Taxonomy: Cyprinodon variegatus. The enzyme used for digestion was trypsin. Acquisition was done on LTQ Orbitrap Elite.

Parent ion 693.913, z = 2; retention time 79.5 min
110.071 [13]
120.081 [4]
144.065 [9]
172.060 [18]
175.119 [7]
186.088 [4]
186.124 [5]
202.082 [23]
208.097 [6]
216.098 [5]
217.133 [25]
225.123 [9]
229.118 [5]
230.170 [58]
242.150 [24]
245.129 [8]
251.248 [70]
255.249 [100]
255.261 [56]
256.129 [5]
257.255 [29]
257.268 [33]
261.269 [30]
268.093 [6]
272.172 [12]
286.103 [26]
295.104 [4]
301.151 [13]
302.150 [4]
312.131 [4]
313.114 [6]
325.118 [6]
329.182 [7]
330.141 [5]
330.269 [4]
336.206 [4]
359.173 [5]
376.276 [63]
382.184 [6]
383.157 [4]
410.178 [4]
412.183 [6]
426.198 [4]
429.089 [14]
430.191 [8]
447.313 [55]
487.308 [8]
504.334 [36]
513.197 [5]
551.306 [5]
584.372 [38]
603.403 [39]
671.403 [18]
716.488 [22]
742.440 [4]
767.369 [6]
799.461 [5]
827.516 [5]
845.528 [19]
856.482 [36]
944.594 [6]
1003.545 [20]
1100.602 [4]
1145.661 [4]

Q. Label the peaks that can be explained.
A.
376.276,y1+ +K[TMT6plex]
504.334,y2+ +Q
603.403,y3+ +V
716.488,y4+ +I
845.528,y5+ +E
944.594,y6+ +V
242.150,b2+ +LQ
329.182,b3+ +S
487.308,y2-NH3+
827.516,y5-H2O+
225.123,b2-NH3+
426.198,b4-NH3+
301.151,internal-SNV
312.131,internal-QSN-H2O
330.141,internal-QSN
430.191,internal-SNVE
230.170,tag ion

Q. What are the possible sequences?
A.
#1 LQSNVEIVQK[TMT6plex] (99%)

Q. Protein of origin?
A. Aconitase 2, mitochondrial (A0A3Q2FJS2), residues 41 to 50.

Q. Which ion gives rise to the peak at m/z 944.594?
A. m/z 944.594: y6+, the last 6 residues (VEIVQK), charge 1+.

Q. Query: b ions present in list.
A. b2 and b3.